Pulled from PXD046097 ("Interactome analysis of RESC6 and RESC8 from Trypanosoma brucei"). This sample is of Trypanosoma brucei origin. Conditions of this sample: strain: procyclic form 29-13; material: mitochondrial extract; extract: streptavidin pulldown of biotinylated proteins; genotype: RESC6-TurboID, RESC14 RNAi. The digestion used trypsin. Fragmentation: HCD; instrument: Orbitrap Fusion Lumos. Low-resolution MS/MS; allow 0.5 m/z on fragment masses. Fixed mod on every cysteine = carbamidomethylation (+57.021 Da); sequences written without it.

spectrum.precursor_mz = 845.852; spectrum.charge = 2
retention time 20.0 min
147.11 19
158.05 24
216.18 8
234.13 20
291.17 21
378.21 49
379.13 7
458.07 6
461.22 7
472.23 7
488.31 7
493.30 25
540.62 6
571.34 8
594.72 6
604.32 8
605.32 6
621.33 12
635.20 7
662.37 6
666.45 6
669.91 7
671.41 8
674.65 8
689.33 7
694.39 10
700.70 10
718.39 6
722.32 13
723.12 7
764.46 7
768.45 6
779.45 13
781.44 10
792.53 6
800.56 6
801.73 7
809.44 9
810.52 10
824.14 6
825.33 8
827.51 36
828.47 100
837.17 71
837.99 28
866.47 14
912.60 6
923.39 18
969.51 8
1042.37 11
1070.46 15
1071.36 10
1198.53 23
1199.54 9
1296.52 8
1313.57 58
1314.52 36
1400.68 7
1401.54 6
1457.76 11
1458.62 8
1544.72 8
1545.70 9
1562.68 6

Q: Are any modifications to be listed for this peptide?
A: The answer is no.

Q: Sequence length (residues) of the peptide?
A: 16 amino acid residues.

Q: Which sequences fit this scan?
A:
1) RCGSCTGSGFQDSGSK	0.99

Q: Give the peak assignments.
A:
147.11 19 y1
158.05 24 none
216.18 8 y2-H2O
234.13 20 y2
291.17 21 y3
378.21 49 y4
379.13 7 y4+i
458.07 6 none
461.22 7 b4
472.23 7 none
488.31 7 none
493.30 25 y5
540.62 6 none
571.34 8 none
594.72 6 none
604.32 8 none
605.32 6 none
621.33 12 y6 or b5
635.20 7 none
662.37 6 none
666.45 6 none
669.91 7 none
671.41 8 none
674.65 8 none
689.33 7 none
694.39 10 a6
700.70 10 none
718.39 6 none
722.32 13 b6
723.12 7 none
764.46 7 none
768.45 6 y7
779.45 13 b7
781.44 10 none
792.53 6 none
800.56 6 none
801.73 7 none
809.44 9 none
810.52 10 none
824.14 6 none
825.33 8 y8
827.51 36 none
828.47 100 none
837.17 71 precursor-H2O^2
837.99 28 none
866.47 14 b8
912.60 6 y9
923.39 18 b9
969.51 8 y10
1042.37 11 none
1070.46 15 b10 or y11
1071.36 10 none
1198.53 23 b11
1199.54 9 b11+i
1296.52 8 b12-NH3
1313.57 58 b12
1314.52 36 b12+i
1400.68 7 b13
1401.54 6 b13+i
1457.76 11 b14
1458.62 8 b14+i
1544.72 8 b15
1545.70 9 b15+i
1562.68 6 none

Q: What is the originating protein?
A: Chaperone protein DNAJ, putative (Tb09.211.0330, Q38EC6), residues 106 to 121.

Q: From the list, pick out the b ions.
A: b4, b6, b7, b8, b9, b11, b12, b13, b14 and b15.

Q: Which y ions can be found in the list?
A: y1, y2, y3, y4, y5, y7, y8, y9 and y10.

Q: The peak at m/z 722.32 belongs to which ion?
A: That peak, m/z 722.32, is b6: the first 6 residues (RCGSCT), charge 1+.